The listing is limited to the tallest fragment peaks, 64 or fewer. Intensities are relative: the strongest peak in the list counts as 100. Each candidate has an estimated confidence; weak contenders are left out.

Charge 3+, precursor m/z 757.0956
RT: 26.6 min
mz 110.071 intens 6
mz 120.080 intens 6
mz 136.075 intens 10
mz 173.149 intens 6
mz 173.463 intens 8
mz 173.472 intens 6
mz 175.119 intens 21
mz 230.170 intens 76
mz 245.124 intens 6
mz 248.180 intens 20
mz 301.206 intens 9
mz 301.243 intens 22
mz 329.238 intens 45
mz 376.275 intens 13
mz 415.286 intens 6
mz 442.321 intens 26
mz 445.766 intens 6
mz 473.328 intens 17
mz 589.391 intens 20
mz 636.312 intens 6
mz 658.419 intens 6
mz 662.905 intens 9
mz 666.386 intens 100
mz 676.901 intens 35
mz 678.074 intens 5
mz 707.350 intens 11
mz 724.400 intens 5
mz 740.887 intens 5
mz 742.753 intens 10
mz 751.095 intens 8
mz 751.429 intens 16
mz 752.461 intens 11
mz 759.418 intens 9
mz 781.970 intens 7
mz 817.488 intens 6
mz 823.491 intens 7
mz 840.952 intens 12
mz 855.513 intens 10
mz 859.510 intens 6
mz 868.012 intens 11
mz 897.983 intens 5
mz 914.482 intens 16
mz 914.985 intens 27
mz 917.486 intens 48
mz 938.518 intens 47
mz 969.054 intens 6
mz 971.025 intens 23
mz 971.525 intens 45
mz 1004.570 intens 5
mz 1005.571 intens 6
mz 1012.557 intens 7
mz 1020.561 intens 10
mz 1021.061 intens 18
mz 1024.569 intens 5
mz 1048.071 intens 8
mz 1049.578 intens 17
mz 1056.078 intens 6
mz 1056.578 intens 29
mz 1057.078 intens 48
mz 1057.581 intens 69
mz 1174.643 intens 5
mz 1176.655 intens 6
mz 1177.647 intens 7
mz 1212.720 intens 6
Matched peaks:
m/z 666.39: y11++
m/z 230.17: whole tag
m/z 917.49: y9
m/z 938.52: b6
m/z 329.24: b1
m/z 971.53: y16++ iso1
m/z 676.90: b8++
m/z 914.99: y15++ iso1
m/z 442.32: b2
m/z 971.03: y16++
m/z 301.24: a1
m/z 175.12: y1
m/z 589.39: b3
m/z 751.43: parent-H2O+++ iso1
m/z 914.48: y15++
m/z 840.95: y14++
m/z 752.46: b4
m/z 868.01: b12++
m/z 707.35: y7
m/z 136.08: immonium Y
m/z 759.42: y13++
m/z 751.10: parent-H2O+++
m/z 781.97: b10++
m/z 823.49: b5
m/z 120.08: immonium F
m/z 245.12: y2-NH3
m/z 969.05: b14++
m/z 415.29: internal GK[TMT6plex]
m/z 636.31: y6
m/z 817.49: b11++
m/z 1004.57: b15++
Candidates: {"[TMT6plex]-VIFYADGK[TMT6plex]PLATMAASR": "99%"}
Modifications: a TMT 6/10/11-plex tag on the N-terminus and a TMT 6/10/11-plex tag on K8
Formula: C98[13C]8H171N23[15N]2O27S
Calculated mass: 2268.2706 Da
Precursor error: -2.5 ppm
Explained intensity: 64%
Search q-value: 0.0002
From protein: GH16 domain-containing protein (CTHT_0023010, G0S4P0)
Protein's organism: Chaetomium thermophilum
Precursor neutral mass: 2268.265 Da

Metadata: Organism of origin: Thermochaetoides thermophila. Sample conditions: strain: CGMCC 3.17990; material: mycelium; medium: CCM medium; time: 3 days growth; temperature: 30, 50 and 55 °C mixed in one TMT set; fraction: 15. Proteolysis was carried out with trypsin. Acquired on Q Exactive Plus with HCD.